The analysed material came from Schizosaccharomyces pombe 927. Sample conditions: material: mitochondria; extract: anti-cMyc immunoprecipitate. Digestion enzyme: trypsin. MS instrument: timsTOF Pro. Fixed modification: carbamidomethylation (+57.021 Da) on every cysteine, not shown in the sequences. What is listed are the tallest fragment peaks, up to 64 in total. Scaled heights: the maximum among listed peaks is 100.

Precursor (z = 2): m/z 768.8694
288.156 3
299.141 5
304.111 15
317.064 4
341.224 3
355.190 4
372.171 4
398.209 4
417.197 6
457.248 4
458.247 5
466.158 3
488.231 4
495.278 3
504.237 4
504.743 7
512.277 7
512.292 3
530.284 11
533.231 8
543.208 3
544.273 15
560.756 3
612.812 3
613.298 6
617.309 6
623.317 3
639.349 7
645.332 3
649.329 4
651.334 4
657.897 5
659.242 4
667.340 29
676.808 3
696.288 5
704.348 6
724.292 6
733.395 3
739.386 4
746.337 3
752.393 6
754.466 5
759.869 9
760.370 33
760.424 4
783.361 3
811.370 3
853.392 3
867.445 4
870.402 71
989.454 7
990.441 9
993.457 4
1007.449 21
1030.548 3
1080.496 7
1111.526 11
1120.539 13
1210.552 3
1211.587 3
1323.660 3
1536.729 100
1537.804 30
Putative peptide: ESSLLHPNDSFYK, near certain, 99%
Modifications: none; Elemental formula: C69H101N17O23; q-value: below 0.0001; Taxon: Schizosaccharomyces pombe; Precursor neutral mass: 1535.724 Da; Stretches of unproven order: P7-D9, F11-K13
What each peak is: y3 at 457.25 | y4 at 544.27 | y7 at 870.40 | y8 at 1007.45 | y8++ at 504.24 | y9 at 1120.54 | y10++ at 617.31 | y12++ at 704.35 | b3 at 304.11 | b4 at 417.20 | b5 at 530.28 | b6 at 667.34 | b9 at 993.46 | b10 at 1080.50 | y8-H2O at 989.45 | y8-NH3 at 990.44 | b5-H2O at 512.28 | b6-H2O at 649.33 | b9-H2O++ at 488.23 | b11-NH3 at 1210.55 | a6 at 639.35 | p-H2O++ at 759.87 | p-NH3++ at 760.37 | p at 1536.73 | internal SSL at 288.16 | internal PNDSFY at 724.29